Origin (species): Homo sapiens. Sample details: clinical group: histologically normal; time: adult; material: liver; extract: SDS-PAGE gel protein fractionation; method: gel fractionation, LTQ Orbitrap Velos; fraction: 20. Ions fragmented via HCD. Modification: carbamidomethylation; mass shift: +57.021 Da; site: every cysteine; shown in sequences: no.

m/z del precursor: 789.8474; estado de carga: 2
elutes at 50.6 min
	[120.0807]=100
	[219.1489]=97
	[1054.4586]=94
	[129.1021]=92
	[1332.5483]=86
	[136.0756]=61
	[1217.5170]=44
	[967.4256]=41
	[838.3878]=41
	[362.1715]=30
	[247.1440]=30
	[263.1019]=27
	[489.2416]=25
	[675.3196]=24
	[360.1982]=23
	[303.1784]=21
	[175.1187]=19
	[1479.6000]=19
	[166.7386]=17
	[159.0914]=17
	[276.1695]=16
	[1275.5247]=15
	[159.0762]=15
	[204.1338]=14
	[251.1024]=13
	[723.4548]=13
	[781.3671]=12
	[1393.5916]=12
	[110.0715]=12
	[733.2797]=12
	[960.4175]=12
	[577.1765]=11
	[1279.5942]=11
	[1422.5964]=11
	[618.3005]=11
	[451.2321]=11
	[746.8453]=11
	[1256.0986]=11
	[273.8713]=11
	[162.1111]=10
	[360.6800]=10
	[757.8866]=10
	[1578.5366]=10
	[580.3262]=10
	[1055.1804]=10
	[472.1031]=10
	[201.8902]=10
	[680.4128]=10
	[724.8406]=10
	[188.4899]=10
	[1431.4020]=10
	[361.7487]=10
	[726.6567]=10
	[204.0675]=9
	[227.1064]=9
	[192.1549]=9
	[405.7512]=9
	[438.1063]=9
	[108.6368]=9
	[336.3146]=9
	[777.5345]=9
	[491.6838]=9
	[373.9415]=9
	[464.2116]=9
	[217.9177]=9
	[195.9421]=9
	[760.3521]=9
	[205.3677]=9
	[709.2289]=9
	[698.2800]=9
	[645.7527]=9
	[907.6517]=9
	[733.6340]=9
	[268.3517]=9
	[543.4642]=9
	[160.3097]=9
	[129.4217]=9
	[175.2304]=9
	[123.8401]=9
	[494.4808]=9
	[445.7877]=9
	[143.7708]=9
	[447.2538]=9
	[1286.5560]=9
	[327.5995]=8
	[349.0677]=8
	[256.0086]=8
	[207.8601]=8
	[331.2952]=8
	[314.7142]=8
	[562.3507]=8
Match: VFDYSEYWEGARG (confident, 99%)
Modifications: none; Chemical formula: C73H95N17O23; Error: +1.0 ppm; Intensity explained: 48%; Backbone bonds with an ion: 9 of 12; Protein's organism: Homo sapiens; Residues whose order the peaks leave open: V1-F2, A11-G13
Marked peaks:
imm F	120.0807
a2	219.1489
y9	1054.4586
y11	1332.5483
imm Y	136.0756
y10	1217.5170
y8	967.4256
y7	838.3878
b3	362.1715
b2	247.1440
int FD	263.1019
y5	489.2416
y6	675.3196
y4	360.1982
y3	303.1784
imm W	159.0914
int YS	251.1024